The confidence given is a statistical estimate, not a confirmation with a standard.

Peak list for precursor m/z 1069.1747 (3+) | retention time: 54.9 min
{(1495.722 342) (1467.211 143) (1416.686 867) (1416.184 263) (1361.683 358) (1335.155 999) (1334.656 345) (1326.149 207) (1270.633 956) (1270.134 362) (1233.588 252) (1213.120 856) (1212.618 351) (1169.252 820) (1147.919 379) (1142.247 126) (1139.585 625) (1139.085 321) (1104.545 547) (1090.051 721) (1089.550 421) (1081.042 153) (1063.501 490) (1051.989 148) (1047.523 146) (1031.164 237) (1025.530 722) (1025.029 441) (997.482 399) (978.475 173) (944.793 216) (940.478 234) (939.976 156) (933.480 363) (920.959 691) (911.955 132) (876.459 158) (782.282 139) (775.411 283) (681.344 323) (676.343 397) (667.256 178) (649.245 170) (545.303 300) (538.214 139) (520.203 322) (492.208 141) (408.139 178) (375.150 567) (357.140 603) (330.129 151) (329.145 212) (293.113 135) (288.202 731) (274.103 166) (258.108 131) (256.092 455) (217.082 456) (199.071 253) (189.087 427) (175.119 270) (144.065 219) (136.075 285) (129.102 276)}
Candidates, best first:
1. DTGTYEDFVEGLRVFDKEGNGTVMGAELR | very strong
Elemental formula: C138H213N37O49S
Calculated monoisotopic mass: 3204.5034 Da
Matched intensity: 75%
Bonds covered: 21 of 28
Measured neutral mass: 3204.502 Da
Order not fixed by the main ion series: D1-T2, G11-L12, R13-D16, G25-E27
Fragment assignments: 175.119 y1, 288.202 y2, 545.303 y5, 676.343 y6, 775.411 y7, 876.459 y8, 933.480 y9, 1047.523 y10, 1104.545 y11, 1233.588 y12, 1361.683 y13, 681.344 y13++, 939.976 y17++, 1025.029 y19++, 1089.550 y20++, 1139.085 y21++, 1212.618 y22++, 1270.134 y23++, 1334.656 y24++, 1416.184 y25++, 217.082 b2, 274.103 b3, 375.150 b4, 538.214 b5, 667.256 b6, 782.282 b7, 1081.042 y20-NH3++, 1326.149 y24-NH3++, 199.071 b2-H2O, 256.092 b3-H2O, 357.140 b4-H2O, 520.203 b5-H2O, 649.245 b6-H2O, 189.087 a2, 1063.501 prec-NH3+++, 258.108 GAE internal, 293.113 YE internal, 408.139 YED internal, 136.075 immonium Y, 940.478 y17++ M+1, 1025.530 y19++ M+1, 1090.051 y20++ M+1, 1139.585 y21++ M+1, 1213.120 y22++ M+1, 1270.633 y23++ M+1, 1335.155 y24++ M+1

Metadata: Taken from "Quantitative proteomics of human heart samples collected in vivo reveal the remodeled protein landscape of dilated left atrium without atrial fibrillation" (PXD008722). Material from Homo sapiens was analysed. Proteolysis: trypsin. The peptide ions were fragmented by HCD; the mass spectrometer was Q Exactive.